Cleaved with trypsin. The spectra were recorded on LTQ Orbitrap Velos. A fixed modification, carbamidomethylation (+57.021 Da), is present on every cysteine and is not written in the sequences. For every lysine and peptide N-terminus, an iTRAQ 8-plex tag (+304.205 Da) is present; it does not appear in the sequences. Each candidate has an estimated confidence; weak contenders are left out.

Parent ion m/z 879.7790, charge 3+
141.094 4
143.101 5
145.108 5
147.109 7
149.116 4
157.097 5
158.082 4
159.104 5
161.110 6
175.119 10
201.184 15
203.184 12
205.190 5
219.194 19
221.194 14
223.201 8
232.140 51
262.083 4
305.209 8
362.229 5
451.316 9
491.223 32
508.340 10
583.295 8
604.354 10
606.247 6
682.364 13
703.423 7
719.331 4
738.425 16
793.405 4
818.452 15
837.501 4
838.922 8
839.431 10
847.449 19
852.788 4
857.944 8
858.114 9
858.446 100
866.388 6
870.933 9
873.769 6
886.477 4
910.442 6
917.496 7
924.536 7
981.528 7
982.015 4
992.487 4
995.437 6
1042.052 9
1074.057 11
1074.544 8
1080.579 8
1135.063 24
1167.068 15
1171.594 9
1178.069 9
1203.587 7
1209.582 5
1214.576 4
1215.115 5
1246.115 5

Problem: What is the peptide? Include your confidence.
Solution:
1. GELVDSSAM(ox)KEFLDSGN(deam)GR: secure

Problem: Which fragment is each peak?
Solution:
175.119 → y1
232.140 → y2
491.223 → y5
606.247 → y6
719.331 → y7
866.388 → y8
995.437 → y9
910.442 → y14²⁺
362.229 → b1
604.354 → b3
703.423 → b4
818.452 → b5
886.477 → b11²⁺
1074.057 → b14²⁺
1203.587 → b17²⁺
858.446 → precursor-CH4SO³⁺
873.769 → precursor-H2O³⁺
305.209 → whole tag

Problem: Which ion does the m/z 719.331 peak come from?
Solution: Assignment for m/z 719.331: y7, i.e. the last 7 residues (LDSGNGR), charge 1+.